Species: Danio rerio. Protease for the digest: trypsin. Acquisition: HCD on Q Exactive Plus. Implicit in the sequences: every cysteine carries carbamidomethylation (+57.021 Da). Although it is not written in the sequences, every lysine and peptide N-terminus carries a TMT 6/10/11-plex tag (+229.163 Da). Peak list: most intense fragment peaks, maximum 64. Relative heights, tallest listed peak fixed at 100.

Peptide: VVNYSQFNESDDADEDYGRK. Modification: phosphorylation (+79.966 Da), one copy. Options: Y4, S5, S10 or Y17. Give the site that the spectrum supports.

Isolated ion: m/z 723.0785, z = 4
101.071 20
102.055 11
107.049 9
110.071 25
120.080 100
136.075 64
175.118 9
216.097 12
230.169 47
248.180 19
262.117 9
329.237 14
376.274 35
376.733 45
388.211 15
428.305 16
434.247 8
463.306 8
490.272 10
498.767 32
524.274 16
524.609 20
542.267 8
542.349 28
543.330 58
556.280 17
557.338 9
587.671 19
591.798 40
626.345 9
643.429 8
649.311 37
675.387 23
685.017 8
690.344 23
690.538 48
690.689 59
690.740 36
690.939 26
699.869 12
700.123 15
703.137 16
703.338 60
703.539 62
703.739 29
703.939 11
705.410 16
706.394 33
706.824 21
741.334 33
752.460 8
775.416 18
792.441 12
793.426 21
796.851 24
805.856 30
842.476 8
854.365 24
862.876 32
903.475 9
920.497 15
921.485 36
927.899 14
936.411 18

b5 at 792.441 and b6 at 920.497: consistent with S10, not with S5. For b4 at 705.410, b5 at 792.441 and b6 at 920.497, S10 gives a match and placement on Y4 gives none. The site that agrees with y4^2 at 376.733, y8^2 at 591.798 and y9^2 at 649.311 is S10 and not Y17. The position is S10, as in VVNYSQFNES[+79.9663]DDADEDYGRK.

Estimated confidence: firm
Fragment assignments:
101.071 imm(Q)
102.055 imm(E)
120.080 imm(F)
136.075 imm(Y)
216.097 internal SQ
230.169 intact tag
262.117 internal FN
329.237 b1
376.274 y1
376.733 y4^2
428.305 b2
434.247 y5^2
498.767 y6^2
542.349 b3
556.280 y7^2
591.798 y8^2
649.311 y9^2
705.410 b4
706.824 y10^2
741.334 y11-H3PO4^2
752.460 y4
775.416 b5-NH3
792.441 b5
805.856 y12-H3PO4^2
862.876 y13-H3PO4^2
903.475 b6-NH3
920.497 b6
936.411 y14-H3PO4^2